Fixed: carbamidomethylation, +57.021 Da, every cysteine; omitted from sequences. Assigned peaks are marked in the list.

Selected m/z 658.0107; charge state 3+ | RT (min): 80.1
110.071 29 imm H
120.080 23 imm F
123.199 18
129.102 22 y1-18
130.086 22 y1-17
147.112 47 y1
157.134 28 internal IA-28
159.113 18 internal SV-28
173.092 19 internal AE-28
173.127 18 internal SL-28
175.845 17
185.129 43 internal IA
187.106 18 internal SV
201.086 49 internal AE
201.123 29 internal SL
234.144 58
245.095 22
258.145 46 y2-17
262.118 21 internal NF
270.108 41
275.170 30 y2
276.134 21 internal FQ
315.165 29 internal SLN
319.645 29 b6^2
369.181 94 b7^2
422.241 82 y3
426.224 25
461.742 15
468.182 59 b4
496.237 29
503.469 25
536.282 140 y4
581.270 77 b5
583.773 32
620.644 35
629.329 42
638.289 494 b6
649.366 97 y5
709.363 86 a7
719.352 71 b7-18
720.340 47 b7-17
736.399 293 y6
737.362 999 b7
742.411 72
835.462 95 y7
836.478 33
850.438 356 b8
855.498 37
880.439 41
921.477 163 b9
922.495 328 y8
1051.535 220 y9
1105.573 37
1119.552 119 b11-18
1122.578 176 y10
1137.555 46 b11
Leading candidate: HSENLGVIAESVSLNFQK
Estimated confidence: 99%
Monoisotopic mass: 1971.0062 Da; Error: +2.1 ppm; Share of listed intensity explained: 89%

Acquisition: Organism(s): Staphylococcus aureus. The digest was prepared with trypsin. Instrument = Orbitrap Fusion Lumos.